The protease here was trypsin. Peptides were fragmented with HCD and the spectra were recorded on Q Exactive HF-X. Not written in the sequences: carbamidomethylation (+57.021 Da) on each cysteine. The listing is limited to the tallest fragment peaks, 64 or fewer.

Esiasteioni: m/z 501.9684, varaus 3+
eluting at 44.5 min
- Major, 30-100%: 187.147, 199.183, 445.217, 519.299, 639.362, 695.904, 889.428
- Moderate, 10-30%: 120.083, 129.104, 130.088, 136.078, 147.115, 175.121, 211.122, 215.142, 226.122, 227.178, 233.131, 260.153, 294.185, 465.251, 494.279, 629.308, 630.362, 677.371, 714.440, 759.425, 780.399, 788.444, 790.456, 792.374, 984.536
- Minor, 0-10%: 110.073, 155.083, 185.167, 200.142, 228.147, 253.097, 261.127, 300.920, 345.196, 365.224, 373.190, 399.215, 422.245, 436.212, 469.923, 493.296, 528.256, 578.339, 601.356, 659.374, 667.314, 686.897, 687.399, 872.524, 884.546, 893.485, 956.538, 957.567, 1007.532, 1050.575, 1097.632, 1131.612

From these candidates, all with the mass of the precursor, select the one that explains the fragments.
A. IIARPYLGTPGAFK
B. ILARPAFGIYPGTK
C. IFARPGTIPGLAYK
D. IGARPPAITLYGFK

A: IIARPYLGTPGAFK. Matched b and y ions by option: 15 for A, 5 for B, 2 for C and 3 for D.

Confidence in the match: high, 99%
Peak annotations:
- 120.083: Imm-F
- 129.104: y1-H2O
- 130.088: y1-NH3
- 136.078: Imm-Y
- 147.115: y1
- 155.083: int(PG)
- 199.183: a2
- 226.122: int(PGA)
- 227.178: b2
- 228.147: int(AR)
- 233.131: int(PY-CO)
- 260.153: y5(2+)
- 261.127: int(PY)
- 294.185: y2
- 365.224: y3
- 373.190: int(PGAF)
- 422.245: y4
- 493.296: b9(2+)
- 519.299: y5
- 630.362: y12-H2O(2+)
- 639.362: y12(2+)
- 677.371: y7
- 686.897: y13-H2O(2+)
- 687.399: y13-H2O(2+)+i
- 695.904: y13(2+)
- 714.440: b6
- 790.456: y8
- 884.546: b8
- 1050.575: y10